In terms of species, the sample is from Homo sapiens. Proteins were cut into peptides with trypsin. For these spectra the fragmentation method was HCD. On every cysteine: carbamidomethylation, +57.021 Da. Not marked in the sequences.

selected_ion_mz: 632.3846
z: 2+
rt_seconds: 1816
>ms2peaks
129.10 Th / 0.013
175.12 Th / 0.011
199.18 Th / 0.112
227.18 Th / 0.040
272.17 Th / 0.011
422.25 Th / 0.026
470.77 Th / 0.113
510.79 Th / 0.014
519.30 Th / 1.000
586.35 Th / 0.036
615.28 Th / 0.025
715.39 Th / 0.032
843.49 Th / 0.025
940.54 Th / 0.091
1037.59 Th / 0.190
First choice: IIPPKEWKPR, 99%
Modifications: none; Formula: C61H98N16O13; Error: +3.7 ppm; Taxon: Homo sapiens; Neutral mass: 1262.755 Da
Assignments:
| m/z | ion |
|---|---|
| 175.12 | y_1 |
| 272.17 | y_2 |
| 586.35 | y_4 |
| 715.39 | y_5 |
| 843.49 | y_6 |
| 422.25 | y_6^2 |
| 940.54 | y_7 |
| 470.77 | y_7^2 |
| 1037.59 | y_8 |
| 519.30 | y_8^2 |
| 227.18 | b_2 |
| 510.79 | y_8-17^2 |
| 199.18 | a_2 |